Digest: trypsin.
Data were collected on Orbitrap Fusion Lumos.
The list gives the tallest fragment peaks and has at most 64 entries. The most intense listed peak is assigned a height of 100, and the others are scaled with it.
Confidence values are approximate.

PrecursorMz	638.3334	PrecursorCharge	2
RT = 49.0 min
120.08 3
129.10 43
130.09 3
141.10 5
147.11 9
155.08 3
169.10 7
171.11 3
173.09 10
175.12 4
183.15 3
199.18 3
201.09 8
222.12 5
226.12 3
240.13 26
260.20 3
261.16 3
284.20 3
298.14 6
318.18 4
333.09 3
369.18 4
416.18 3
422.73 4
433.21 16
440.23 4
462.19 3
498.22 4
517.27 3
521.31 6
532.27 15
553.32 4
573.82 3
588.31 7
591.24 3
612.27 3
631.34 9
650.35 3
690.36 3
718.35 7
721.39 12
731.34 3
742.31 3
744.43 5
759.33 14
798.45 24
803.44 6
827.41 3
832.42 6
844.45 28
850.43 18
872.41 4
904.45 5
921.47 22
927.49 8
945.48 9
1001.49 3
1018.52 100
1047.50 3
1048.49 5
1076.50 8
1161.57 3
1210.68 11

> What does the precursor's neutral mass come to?
The neutral mass is 1274.652 Da, from (m/z − 1.00728) × 2.

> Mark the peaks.
- 147.11: y1 +K
- 260.20: y2 +I
- 521.31: y4 +NF
- 650.35: y5 +E
- 721.39: y6 +A
- 850.43: y7 +E
- 921.47: y8 +A
- 1018.52: y9 +P
- 573.82: y10++ +K
- 129.10: y1-H2O
- 130.09: y1-NH3
- 832.42: y7-H2O
- 904.45: y8-NH3
- 1001.49: y9-NH3
- 240.13: b2-H2O
- 369.18: b7-H2O++
- 298.14: internal PAE
- 498.22: internal PAEAE
- 612.27: internal PAEAEN
- 120.08: immonium F

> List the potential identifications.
{"EKPAEAENFIK": "99%"}

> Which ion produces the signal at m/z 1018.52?
The m/z 1018.52 peak is y9, meaning the last 9 residues (PAEAENFIK), charge 1+.